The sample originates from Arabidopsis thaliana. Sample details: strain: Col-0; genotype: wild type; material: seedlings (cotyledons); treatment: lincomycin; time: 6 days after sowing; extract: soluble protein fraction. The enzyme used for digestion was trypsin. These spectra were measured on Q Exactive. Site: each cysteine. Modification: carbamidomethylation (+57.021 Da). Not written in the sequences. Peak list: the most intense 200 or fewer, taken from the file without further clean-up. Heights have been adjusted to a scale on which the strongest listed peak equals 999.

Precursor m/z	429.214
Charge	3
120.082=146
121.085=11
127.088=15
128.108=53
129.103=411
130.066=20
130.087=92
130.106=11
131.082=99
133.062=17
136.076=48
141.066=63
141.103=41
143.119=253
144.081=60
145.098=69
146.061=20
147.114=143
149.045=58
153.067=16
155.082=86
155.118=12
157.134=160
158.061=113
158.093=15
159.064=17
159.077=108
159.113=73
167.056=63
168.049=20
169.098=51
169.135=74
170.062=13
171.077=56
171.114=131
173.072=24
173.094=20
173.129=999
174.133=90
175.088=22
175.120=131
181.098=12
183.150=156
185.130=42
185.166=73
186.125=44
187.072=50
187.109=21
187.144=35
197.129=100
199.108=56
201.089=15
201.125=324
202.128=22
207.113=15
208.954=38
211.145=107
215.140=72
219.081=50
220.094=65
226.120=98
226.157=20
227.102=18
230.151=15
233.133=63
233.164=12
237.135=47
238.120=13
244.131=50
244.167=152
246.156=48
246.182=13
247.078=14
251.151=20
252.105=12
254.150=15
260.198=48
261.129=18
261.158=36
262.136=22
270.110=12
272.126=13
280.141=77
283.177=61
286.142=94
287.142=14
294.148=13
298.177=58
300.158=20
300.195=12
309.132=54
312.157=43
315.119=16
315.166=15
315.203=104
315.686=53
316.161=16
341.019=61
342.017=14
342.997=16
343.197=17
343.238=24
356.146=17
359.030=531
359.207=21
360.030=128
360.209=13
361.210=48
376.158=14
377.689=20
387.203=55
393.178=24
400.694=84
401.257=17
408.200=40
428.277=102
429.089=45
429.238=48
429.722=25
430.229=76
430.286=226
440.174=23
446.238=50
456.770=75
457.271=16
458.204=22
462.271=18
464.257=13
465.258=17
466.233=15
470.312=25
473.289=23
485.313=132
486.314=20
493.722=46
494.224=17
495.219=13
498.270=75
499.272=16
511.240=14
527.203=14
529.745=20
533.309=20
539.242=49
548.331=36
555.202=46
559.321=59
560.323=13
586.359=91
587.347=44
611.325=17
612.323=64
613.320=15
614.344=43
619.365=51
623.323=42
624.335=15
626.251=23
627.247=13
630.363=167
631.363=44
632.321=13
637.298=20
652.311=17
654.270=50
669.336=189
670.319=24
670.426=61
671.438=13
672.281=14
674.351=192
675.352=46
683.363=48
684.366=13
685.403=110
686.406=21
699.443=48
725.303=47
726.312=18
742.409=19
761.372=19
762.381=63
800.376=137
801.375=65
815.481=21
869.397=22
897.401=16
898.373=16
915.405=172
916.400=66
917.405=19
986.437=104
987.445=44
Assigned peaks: 147.114 -> y1 +K; 361.210 -> y3 +VS[Formyl]; 498.270 -> y4 +H; 612.323 -> y5 +N; 669.336 -> y6 +G; 800.376 -> y7 +M; 400.694 -> y7(2+); 915.405 -> y8 +D; 458.204 -> y8(2+); 986.437 -> y9 +A; 493.722 -> y9(2+); 201.125 -> b2 +SL; 300.195 -> b3 +V; 129.103 -> y1-H2O; 130.087 -> y1-NH3; 244.131 -> y2-H2O; 343.197 -> y3-H2O; 652.311 -> y6-NH3; 897.401 -> y8-H2O; 898.373 -> y8-NH3; 173.129 -> a2; 286.142 -> int. VAD; 309.132 -> int. GNH; 408.200 -> int. GNHV; 440.174 -> int. MGNH; 130.106 -> y1-H2O isotope; 174.133 -> a2 isotope; 202.128 -> b2 isotope; 494.224 -> y9(2+) isotope; 499.272 -> y4 isotope; 801.375 -> y7 isotope; 987.445 -> y9 isotope
Proposed peptide: SLVADMGNHVS[Formyl]K (prob. 90%)
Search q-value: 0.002 | Stretches of unproven order: S1-L2, V10-S11